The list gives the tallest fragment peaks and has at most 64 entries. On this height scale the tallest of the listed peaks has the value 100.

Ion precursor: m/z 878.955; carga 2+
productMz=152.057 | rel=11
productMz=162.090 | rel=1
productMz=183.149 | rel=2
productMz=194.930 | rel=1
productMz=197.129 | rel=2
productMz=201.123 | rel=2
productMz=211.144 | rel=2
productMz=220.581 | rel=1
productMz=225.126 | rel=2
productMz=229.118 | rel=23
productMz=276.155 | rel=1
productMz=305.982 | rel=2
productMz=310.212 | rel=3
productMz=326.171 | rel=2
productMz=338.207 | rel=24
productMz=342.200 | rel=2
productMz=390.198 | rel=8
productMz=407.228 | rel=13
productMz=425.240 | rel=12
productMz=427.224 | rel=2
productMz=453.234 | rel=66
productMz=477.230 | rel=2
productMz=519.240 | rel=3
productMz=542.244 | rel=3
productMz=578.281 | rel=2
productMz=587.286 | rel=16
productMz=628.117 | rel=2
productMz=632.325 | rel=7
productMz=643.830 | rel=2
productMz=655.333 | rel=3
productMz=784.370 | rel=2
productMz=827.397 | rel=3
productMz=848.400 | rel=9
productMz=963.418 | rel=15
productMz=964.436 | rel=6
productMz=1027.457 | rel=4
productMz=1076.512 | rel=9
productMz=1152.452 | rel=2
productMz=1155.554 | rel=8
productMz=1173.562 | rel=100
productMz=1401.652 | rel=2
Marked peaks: 183.149 [LP-CO internal], 201.123 [LD-CO internal], 211.144 [LP internal], 225.126 [b2-NH3], 229.118 [LD internal], 276.155 [y2], 326.171 [DLP internal], 338.207 [b3-NH3], 342.200 [LLD internal], 390.198 [y3], 453.234 [b4-NH3], 519.240 [y4], 542.244 [PLDTD internal], 578.281 [y10-H2O^2+], 587.286 [y10^2+], 632.325 [y5], 643.830 [y11^2+], 655.333 [PLDTDL internal], 848.400 [y7], 963.418 [y8], 1076.512 [y9], 1155.554 [y10-H2O], 1173.562 [y10]
Shortlist:
1. QLLDLPLDTDLENEK as its M+1 isotope, 90%
Molecular formula: C76H126N18O29 | Theoretical neutral mass: 1754.8938 Da | Matched intensity: 81% | Bond coverage: 9 of 14 | Order not fixed by the main ion series: Q1-D4, T9-D10, E14-K15

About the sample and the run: Sample: Homo sapiens. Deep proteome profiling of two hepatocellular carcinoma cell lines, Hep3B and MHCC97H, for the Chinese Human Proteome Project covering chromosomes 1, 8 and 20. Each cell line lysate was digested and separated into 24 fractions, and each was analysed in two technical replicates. Experimental condition: run type: fraction series; strain: MHCC97H; material: cells; health: hepatocellular carcinoma; method: Q Exactive, data-dependent LC-MS/MS; fraction: fraction 2. Which fragmentation method? HCD.